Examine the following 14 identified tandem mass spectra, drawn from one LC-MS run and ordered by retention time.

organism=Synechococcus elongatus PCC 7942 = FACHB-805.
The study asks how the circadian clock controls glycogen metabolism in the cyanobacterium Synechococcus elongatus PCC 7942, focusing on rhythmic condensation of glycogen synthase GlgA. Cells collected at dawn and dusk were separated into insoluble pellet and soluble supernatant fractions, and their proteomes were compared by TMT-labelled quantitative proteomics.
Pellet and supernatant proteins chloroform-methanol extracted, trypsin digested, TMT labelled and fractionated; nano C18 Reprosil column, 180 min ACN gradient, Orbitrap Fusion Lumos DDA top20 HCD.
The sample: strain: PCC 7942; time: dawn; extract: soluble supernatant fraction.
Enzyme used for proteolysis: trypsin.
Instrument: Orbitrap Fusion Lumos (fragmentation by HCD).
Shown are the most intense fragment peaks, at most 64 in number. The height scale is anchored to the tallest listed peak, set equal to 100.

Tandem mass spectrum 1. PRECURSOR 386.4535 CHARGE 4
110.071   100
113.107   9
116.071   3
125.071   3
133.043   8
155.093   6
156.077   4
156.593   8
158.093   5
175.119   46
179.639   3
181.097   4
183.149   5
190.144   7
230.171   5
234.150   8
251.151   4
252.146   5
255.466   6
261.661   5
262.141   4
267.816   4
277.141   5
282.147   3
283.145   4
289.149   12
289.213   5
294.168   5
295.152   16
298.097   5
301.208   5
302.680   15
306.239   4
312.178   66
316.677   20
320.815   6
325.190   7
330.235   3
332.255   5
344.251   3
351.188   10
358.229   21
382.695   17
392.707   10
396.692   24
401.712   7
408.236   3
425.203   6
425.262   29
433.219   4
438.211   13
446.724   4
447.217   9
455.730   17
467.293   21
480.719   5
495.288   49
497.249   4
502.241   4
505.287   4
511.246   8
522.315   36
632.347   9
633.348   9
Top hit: (+229.16)-AGHHC(+57.02)TQPLHR (prob. 99%)
Observed mass: 1541.785 Da
Peak assignments: y1 175.12; y2 312.18; y2^2 156.59; y3 425.26; y4 522.32; y4^2 261.66; b1 301.21; b2 358.23; b3 495.29; b4 632.35; b4^2 316.68; b5^2 396.69; b6^2 447.22; b7^2 511.25; y1-NH3 158.09; y2-H2O 294.17; y2-NH3 295.15; y3-NH3 408.24; y4-NH3 505.29; y5-NH3 633.35; b6-H2O^2 438.21; b7-H2O^2 502.24; a2 330.24; a3 467.29; internal LH 251.15; internal HC(+57.02) 298.10; Imm-H 110.07; Imm-C(cam) 133.04; tag ion 230.17

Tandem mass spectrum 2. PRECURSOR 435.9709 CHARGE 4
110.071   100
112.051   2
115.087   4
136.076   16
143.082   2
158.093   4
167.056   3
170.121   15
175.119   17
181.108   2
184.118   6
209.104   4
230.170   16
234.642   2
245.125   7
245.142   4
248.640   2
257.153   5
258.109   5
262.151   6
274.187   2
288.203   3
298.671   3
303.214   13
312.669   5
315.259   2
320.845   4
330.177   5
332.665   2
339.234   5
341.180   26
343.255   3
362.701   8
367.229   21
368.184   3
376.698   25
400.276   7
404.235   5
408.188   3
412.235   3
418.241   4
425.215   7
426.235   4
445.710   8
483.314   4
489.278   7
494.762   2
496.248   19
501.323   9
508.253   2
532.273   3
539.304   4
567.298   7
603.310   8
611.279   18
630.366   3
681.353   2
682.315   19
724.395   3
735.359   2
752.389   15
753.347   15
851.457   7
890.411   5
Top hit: (+229.16)-HEQGAVHAADAYSR (prob. 99%)
Observed mass: 1739.854 Da
Peak assignments: y1 175.12; y2 262.15; y3 425.22; y4 496.25; y5 611.28; y6 682.32; y7 753.35; y8 890.41; y8^2 445.71; b1 367.23; b1^2 184.12; b2^2 248.64; b3^2 312.67; b4 681.35; b4^2 341.18; b5 752.39; b5^2 376.70; b6 851.46; b6^2 426.24; b7^2 494.76; b7^3 330.18; y1-NH3 158.09; y2-NH3 245.13; y3-NH3 408.19; b4-NH3^2 332.67; b5-NH3 735.36; b5-NH3^2 368.18; a1 339.23; a5 724.40; internal AA-CO 115.09; internal AA 143.08; internal HA-CO 181.11; internal HA 209.10; internal EQ 258.11; Imm-H 110.07; Imm-Y 136.08; tag ion 230.17

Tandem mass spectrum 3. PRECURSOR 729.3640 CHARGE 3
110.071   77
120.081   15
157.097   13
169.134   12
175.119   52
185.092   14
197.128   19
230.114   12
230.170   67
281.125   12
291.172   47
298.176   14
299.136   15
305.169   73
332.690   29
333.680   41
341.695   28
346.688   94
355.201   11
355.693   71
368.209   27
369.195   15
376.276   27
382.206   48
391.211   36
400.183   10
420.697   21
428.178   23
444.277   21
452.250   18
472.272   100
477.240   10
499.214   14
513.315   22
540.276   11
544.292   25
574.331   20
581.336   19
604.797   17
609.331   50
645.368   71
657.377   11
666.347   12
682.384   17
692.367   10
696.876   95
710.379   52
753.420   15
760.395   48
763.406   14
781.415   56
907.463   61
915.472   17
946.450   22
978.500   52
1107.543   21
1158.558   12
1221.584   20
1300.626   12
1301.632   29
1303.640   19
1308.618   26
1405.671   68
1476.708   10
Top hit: (+229.16)-GGQHTAPSNEAFDASLQAR (prob. 99%)
Observed mass: 2185.070 Da
Peak assignments: y1 175.12; y5 574.33; y6 645.37; y7 760.40; y8 907.46; y9 978.50; y10 1107.54; y11 1221.58; y12 1308.62; y13 1405.67; y14 1476.71; b3 472.27; b4 609.33; b4^2 305.17; b5 710.38; b5^2 355.69; b6 781.42; b6^2 391.21; b9^2 540.28; b10^2 604.80; b5-H2O 692.37; b5-H2O^2 346.69; b6-H2O 763.41; b6-H2O^2 382.21; a3 444.28; a4 581.34; a5 682.38; a6 753.42; internal PS-CO 157.10; internal PS 185.09; internal PSN-H2O 281.13; internal PSN 299.14; internal PSNE 428.18; internal PSNEA 499.21; Imm-H 110.07; Imm-F 120.08; tag ion 230.17
Probably mixed in: (+229.16)-AGADLC(+57.02)EPAAVR, charge 2, m/z 729.88; its peaks: y5 513.32; b4 544.29; b5 657.38; y8 915.47; b7 946.45; y11 1158.56

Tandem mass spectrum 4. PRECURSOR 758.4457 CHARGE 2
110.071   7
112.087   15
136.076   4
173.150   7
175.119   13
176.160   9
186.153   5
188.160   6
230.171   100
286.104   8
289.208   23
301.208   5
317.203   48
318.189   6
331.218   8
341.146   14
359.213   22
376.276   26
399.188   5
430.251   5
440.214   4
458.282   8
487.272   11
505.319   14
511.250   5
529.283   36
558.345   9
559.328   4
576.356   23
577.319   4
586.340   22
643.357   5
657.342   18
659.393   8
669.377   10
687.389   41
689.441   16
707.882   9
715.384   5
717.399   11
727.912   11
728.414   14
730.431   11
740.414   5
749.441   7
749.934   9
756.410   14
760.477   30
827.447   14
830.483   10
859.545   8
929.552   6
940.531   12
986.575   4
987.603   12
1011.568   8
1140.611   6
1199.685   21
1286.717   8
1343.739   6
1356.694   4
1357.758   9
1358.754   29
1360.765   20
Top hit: (+229.16)-SPDQVALAEK(+229.16) (prob. 99%)
Observed mass: 1514.877 Da
Peak assignments: y1 376.28; y2 505.32; y3 576.36; y4 689.44; y5 760.48; y6 859.55; y7 987.60; y9 1199.69; b1 317.20; b3 529.28; b4 657.34; b5 756.41; b6 827.45; b7 940.53; b8 1011.57; b9 1140.61; y3-H2O 558.35; y3-NH3 559.33; a1 289.21; a5 728.41; prec-H2O^2 749.44; prec-NH3^2 749.93; internal PDQ 341.15; internal PDQV 440.21; internal PDQVA 511.25; tag ion 230.17

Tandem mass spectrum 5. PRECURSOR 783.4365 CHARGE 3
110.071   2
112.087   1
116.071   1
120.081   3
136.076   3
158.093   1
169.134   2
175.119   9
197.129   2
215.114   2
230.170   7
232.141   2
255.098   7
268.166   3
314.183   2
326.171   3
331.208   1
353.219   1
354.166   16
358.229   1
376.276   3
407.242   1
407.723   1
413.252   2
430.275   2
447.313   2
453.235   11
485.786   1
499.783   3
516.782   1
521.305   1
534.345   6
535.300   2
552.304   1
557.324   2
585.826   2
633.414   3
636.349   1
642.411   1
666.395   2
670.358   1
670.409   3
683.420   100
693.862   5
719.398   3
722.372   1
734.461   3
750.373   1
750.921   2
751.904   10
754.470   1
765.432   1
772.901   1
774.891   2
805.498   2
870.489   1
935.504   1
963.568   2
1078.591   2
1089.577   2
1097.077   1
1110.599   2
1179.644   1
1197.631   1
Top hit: (+229.16)-RGQIEGQATTNGTATVSAK(+229.16) (prob. 90%)
Observed mass: 2347.288 Da
Peak assignments: y1 376.28; y2 447.31; y3 534.35; y4 633.41; y5 734.46; y6 805.50; y8 963.57; b5^2 407.24; b7^2 499.78; b8^2 535.30; b9^2 585.83; b10^2 636.35; Imm-R-NH3 112.09; tag ion 230.17

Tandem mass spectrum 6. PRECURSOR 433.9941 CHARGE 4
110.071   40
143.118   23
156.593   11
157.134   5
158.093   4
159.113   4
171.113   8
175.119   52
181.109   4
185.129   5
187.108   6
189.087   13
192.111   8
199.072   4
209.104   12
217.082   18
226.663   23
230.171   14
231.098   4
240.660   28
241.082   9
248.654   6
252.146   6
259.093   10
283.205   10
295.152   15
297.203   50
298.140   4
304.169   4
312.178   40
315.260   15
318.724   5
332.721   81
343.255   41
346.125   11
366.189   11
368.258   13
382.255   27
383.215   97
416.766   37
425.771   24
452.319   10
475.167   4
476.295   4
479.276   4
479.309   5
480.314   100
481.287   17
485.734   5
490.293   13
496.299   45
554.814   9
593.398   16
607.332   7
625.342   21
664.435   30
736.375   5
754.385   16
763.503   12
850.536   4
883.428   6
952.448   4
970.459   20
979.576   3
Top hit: (+229.16)-IHLAVSEEELAHR (prob. 99%)
Observed mass: 1731.947 Da
Peak assignments: y1 175.12; y2 312.18; y2^2 156.59; y3 383.22; y3^2 192.11; y4 496.30; y4^2 248.65; y5 625.34; y6 754.39; y7 883.43; y8 970.46; y8^2 485.73; b1 343.26; b2 480.31; b2^2 240.66; b3 593.40; b3^2 297.20; b4 664.44; b4^2 332.72; b5 763.50; b5^2 382.26; b6 850.54; b6^2 425.77; b7 979.58; b7^2 490.29; b8^2 554.81; y1-NH3 158.09; y3-NH3 366.19; y4-NH3 479.28; y5-H2O 607.33; y5-H2O^2 304.17; y6-H2O 736.38; y8-H2O 952.45; b6-H2O^2 416.77; b7-H2O^2 481.29; a1 315.26; a2 452.32; internal AV-CO 143.12; internal LA-CO 157.13; internal VS-CO 159.11; internal AV 171.11; internal AH-CO 181.11; internal LA 185.13; internal VS 187.11; internal SE-CO 189.09; internal SE-H2O 199.07; internal AH 209.10; internal SE 217.08; internal EE-CO 231.10; internal EE-H2O 241.08; internal EE 259.09; internal SEE 346.13; internal SEEE 475.17; Imm-H 110.07; tag ion 230.17

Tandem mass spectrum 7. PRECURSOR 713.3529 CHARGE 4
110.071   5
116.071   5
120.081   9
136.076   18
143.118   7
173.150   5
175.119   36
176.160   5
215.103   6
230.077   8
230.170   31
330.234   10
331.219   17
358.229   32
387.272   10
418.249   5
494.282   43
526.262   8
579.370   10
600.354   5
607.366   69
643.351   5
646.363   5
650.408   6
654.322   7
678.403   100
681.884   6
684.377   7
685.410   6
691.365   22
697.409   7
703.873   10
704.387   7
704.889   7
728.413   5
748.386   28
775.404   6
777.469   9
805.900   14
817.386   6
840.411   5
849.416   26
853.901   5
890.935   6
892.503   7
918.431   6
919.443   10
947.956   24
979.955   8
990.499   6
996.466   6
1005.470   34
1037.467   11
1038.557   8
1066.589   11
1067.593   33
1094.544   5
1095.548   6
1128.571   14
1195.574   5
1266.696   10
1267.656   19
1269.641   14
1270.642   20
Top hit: (+229.16)-TYLAVDGGM(+15.99)SDNPRPITYQSTYR (prob. 99%)
Observed mass: 2849.382 Da
Peak assignments: y1 175.12; y4 526.26; y5 654.32; y6 817.39; y7 918.43; y9 1128.57; y11^2 691.37; y12^2 748.39; y13^2 805.90; y14^2 849.42; y17^2 979.96; y18^2 1037.47; b1 331.22; b2 494.28; b3 607.37; b4 678.40; b5 777.47; b6 892.50; y14-H2O^2 840.41; y17-CH4SO^2 947.96; y18-CH4SO^2 1005.47; a3 579.37; a4 650.41; internal VD 215.10; internal DN 230.08; internal PRPITY 728.41; Imm-Y 136.08; tag ion 230.17

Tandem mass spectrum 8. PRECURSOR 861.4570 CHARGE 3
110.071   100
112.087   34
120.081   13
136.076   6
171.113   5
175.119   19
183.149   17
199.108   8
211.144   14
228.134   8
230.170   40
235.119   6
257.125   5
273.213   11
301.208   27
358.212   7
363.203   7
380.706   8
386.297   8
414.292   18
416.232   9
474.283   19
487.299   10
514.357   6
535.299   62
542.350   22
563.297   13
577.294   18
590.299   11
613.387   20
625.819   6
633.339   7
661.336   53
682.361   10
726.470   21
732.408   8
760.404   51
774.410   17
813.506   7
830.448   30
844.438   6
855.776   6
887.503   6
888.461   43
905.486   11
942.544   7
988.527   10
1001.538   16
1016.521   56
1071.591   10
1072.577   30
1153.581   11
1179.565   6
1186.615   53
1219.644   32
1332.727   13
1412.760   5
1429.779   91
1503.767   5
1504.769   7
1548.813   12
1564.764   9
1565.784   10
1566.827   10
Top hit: (+229.16)-ADSSAVQQHPLFANLSAEQLAR (prob. 99%)
Observed mass: 2581.349 Da
Peak assignments: y1 175.12; y4 487.30; y7 774.41; y8 887.50; y9 1001.54; y10 1072.58; y11 1219.64; y12 1332.73; y13 1429.78; y14 1566.83; b1 301.21; b2 416.23; b4 590.30; b5 661.34; b6 760.40; b7 888.46; b8 1016.52; b9 1153.58; b9^2 577.29; b10^2 625.82; b11^2 682.36; y13-NH3 1412.76; y18-NH3^2 988.53; a1 273.21; a5 633.34; a6 732.41; prec-NH3^3 855.78; internal AV 171.11; internal PL-CO 183.15; internal PL 211.14; internal VQ 228.13; internal HP 235.12; internal QQ 257.13; internal PLF 358.21; Imm-H 110.07; Imm-R-NH3 112.09; Imm-F 120.08; tag ion 230.17

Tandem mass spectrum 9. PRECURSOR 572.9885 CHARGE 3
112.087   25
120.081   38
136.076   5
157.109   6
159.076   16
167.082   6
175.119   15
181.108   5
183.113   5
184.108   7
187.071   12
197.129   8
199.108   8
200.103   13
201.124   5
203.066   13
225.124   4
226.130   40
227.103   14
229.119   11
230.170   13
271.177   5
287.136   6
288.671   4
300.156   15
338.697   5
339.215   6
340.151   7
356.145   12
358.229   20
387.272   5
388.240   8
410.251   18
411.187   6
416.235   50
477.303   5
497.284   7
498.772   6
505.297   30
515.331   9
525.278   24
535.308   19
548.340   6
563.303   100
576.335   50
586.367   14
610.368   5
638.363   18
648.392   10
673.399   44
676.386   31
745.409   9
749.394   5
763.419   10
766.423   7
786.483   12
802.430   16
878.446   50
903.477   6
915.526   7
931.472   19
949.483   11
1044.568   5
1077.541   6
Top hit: (+229.16)-QFAPEEISAQVLR (prob. 99%)
Observed mass: 1715.944 Da
Peak assignments: y1 175.12; y3 387.27; y4 515.33; y5 586.37; y7 786.48; y8 915.53; b1 358.23; b2 505.30; b3 576.34; b5 802.43; b6 931.47; y1-H2O 157.11; y2-NH3 271.18; a2 477.30; a3 548.34; a6 903.48; internal SAQ 287.14; internal PEE 356.15; Imm-R-NH3 112.09; Imm-F 120.08; tag ion 230.17

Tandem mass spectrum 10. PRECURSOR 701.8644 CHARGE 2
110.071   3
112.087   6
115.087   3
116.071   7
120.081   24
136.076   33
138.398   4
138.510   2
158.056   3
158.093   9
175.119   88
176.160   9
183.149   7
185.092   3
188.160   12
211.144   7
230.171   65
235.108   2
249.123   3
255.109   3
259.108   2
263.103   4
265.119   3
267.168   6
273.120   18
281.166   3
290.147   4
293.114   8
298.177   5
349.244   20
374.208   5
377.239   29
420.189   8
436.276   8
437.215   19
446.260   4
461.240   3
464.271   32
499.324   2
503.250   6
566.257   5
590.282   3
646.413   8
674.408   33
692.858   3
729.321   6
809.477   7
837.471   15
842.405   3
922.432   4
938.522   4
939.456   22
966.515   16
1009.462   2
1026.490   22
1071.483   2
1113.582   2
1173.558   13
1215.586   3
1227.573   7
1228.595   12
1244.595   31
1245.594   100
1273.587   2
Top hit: (+229.16)-FSPLYEFDR (prob. 99%)
Observed mass: 1401.714 Da
Peak assignments: y1 175.12; y2 290.15; y3 437.22; y4 566.26; y5 729.32; y6 842.41; y7 939.46; y8 1026.49; b1 377.24; b2 464.27; b4 674.41; b5 837.47; b6 966.52; b7 1113.58; y1-NH3 158.09; y2-NH3 273.12; y3-NH3 420.19; y7-NH3 922.43; y8-NH3 1009.46; b2-H2O 446.26; a1 349.24; a2 436.28; a4 646.41; a5 809.48; a6 938.52; prec-H2O^2 692.86; internal PL-CO 183.15; internal SP 185.09; internal PL 211.14; internal FD-CO 235.11; internal FD 263.10; internal YE-CO 265.12; internal YE 293.11; internal SPL 298.18; internal PLY 374.21; internal SPLY 461.24; internal PLYE 503.25; Imm-R-NH3 112.09; Imm-F 120.08; Imm-Y 136.08; tag ion 230.17

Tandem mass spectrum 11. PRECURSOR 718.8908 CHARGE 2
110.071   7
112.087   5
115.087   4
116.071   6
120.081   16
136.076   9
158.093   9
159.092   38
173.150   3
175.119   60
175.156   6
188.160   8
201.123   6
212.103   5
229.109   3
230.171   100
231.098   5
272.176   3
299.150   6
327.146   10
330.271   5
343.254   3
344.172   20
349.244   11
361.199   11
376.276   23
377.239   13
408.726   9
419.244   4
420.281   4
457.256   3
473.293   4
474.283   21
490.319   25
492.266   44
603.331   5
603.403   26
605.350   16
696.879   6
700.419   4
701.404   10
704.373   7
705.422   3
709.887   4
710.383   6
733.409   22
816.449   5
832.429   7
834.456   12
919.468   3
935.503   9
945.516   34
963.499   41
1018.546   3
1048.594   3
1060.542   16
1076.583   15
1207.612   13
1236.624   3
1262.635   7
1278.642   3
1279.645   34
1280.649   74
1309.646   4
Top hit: (+229.16)-FDLQTEIWR (prob. 99%)
Observed mass: 1435.767 Da
Peak assignments: y1 175.12; y2 361.20; y3 474.28; y4 603.33; y5 704.37; y6 832.43; y7 945.52; y8 1060.54; b1 377.24; b2 492.27; b3 605.35; b4 733.41; b5 834.46; b6 963.50; b7 1076.58; y1-NH3 158.09; y2-NH3 344.17; y3-NH3 457.26; b5-H2O 816.45; a1 349.24; a4 705.42; a6 935.50; a7 1048.59; prec-H2O^2 709.89; prec-NH3^2 710.38; internal TE 231.10; Imm-R-NH3 112.09; Imm-F 120.08; Imm-W 159.09; tag ion 230.17

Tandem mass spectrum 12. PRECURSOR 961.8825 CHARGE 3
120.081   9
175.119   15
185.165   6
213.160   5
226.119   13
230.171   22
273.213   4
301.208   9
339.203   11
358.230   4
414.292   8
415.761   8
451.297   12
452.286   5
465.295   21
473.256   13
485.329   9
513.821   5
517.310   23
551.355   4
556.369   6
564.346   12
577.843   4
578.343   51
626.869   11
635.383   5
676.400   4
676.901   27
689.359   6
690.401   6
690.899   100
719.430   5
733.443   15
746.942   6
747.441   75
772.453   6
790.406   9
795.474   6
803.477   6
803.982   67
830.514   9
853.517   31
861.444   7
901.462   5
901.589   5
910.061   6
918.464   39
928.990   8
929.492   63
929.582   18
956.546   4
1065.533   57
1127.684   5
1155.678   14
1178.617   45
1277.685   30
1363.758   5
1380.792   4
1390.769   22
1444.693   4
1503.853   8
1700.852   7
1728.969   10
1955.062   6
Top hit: (+229.16)-QDK(+229.16)VPEPQILVIFGATGDLTQR (prob. 99%)
Observed mass: 2882.626 Da
Peak assignments: y1 175.12; y4 517.31; y6 689.36; y7 790.41; y8 861.44; y9 918.46; y10 1065.53; y11 1178.62; y12 1277.69; y13 1390.77; y14 1503.85; y16 1728.97; y18 1955.06; b1 358.23; b2 473.26; b3 830.51; b3^2 415.76; b4 929.58; b4^2 465.30; b5^2 513.82; b6 1155.68; b6^2 578.34; b7^2 626.87; b8 1380.79; b8^2 690.90; b9^2 747.44; b10^2 803.98; b11^2 853.52; b12^2 910.06; b8-NH3 1363.76; b10-NH3^2 795.47; a4 901.59; a6 1127.68; internal LV-CO 185.17; internal LV 213.16; internal PQ 226.12; internal PQI 339.20; internal PQIL 452.29; internal PQILV 551.36; Imm-F 120.08; tag ion 230.17

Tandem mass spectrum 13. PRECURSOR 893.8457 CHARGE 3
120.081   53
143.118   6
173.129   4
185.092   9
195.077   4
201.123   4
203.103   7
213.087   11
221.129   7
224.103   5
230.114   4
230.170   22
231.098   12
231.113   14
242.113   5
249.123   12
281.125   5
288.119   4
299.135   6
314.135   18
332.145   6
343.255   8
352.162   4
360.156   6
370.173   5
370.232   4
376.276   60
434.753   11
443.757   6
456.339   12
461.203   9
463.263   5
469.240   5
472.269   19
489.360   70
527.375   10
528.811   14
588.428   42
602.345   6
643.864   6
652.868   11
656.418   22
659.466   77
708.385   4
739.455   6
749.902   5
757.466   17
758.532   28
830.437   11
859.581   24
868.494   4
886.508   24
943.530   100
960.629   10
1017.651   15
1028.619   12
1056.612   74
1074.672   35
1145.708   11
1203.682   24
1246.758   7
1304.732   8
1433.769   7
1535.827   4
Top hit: (+229.16)-LLAETEGIFTETAGGTTVAVLK(+229.16) (prob. 99%)
Observed mass: 2678.515 Da
Peak assignments: y1 376.28; y2 489.36; y3 588.43; y4 659.47; y5 758.53; y6 859.58; y7 960.63; y8 1017.65; y9 1074.67; y10 1145.71; y11 1246.76; b1 343.26; b2 456.34; b3 527.38; b4 656.42; b5 757.47; b6 886.51; b7 943.53; b8 1056.61; b9 1203.68; b10 1304.73; b11 1433.77; b5-H2O 739.46; b6-H2O 868.49; a8 1028.62; internal TV-CO 173.13; internal TT-H2O 185.09; internal TV 201.12; internal TT 203.10; internal ET-H2O 213.09; internal FT-CO 221.13; internal TAG 230.11; internal ET 231.10; internal FT-H2O 231.11; internal FT 249.12; internal TEG 288.12; internal TET-H2O 314.14; internal TET 332.15; Imm-F 120.08; tag ion 230.17

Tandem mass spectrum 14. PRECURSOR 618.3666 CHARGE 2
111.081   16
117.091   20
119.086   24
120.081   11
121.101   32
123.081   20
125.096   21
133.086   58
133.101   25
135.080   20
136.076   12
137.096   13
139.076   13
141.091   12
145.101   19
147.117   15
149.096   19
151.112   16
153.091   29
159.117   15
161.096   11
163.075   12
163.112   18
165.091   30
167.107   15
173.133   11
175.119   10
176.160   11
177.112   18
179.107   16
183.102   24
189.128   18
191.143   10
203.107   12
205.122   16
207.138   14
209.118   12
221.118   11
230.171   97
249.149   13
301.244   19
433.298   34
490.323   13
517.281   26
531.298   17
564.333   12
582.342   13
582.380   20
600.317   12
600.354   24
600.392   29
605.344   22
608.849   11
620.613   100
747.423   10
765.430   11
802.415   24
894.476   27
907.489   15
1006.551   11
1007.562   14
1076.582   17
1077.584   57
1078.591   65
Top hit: (+229.16)-VSDLESK(+229.16) (prob. 90%)
Observed mass: 1234.719 Da
Peak assignments: y6 907.49; b3 531.30; a1 301.24; tag ion 230.17